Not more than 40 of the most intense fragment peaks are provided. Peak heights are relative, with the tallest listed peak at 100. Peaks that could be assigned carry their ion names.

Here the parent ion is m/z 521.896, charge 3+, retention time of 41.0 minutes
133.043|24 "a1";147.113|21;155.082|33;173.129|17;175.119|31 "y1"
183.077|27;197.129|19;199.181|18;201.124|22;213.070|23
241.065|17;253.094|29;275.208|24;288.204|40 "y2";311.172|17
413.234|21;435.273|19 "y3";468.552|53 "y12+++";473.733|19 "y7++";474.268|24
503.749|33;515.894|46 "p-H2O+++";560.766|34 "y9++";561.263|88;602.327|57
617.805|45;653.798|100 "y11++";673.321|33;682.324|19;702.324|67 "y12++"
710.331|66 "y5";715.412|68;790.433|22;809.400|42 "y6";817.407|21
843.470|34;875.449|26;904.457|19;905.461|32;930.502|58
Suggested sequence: C(+57.02)PGESSHVC(+57.02)DFIR (prob. 99%)
Theoretical neutral mass: 1562.6606 Da
Explained intensity: 38%
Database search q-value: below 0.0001
Species: Cricetulus griseus
Measured neutral mass: 1562.666 Da
Probable second peptide in the scan: ISQLQADLR, 2+, precursor 522.30. Ions: b2 201.124, y4 474.268, y5 602.327, y6 715.412, y7 843.470, y8 930.502

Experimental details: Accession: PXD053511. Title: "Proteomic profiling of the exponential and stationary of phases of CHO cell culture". This sample is of Cricetulus griseus origin. Sample details: strain: CHO-K1GS (non-antibody producing); material: cell pellet; medium: CD FortiCHO with 4 mM L-glutamine; treatment: cycloheximide before harvest; dose: 100 µg/ml for 5 min; time: 96 h (exponential phase). The sample was digested using trypsin. Fragmentation: HCD; instrument: Orbitrap Eclipse.